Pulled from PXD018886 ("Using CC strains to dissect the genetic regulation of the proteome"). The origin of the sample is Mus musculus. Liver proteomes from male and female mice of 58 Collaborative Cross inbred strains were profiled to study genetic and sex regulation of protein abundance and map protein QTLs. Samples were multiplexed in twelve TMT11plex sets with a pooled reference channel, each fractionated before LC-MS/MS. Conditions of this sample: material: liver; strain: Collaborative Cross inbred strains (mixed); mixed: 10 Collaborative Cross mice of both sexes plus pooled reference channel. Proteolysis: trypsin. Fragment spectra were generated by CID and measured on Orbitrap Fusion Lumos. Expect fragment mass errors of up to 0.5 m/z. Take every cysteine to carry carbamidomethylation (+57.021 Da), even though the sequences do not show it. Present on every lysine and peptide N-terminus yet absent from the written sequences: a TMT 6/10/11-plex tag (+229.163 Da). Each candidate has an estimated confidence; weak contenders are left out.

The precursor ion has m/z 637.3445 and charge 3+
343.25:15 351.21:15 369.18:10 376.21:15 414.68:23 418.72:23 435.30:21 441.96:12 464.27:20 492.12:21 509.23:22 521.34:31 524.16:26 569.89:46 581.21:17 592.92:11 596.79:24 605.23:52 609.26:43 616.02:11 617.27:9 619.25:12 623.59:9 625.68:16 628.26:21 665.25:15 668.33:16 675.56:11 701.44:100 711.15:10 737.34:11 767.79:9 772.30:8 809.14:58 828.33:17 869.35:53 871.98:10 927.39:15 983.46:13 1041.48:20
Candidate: LPPMCVNPAPGGTITR (confidence 90%)
Elemental formula: C80[13C]4H141N22[15N]O23S2
Calculated monoisotopic mass: 1909.0117 Da
Mass error: +0.0 ppm
Matched intensity: 59%
Bond coverage: 7 of 15
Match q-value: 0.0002
Neutral mass: 1909.012 Da
Annotation:
701.44 → y7
809.14 → b14-H2O²⁺
869.35 → y9
605.23 → b9²⁺
569.89 → b8²⁺
521.34 → b7²⁺
509.23 → a3
492.12 → y10²⁺
435.30 → y9²⁺
1041.48 → b7
828.33 → b5
668.33 → b4
351.21 → y7²⁺
927.39 → b6
343.25 → b1
983.46 → y10
772.30 → y8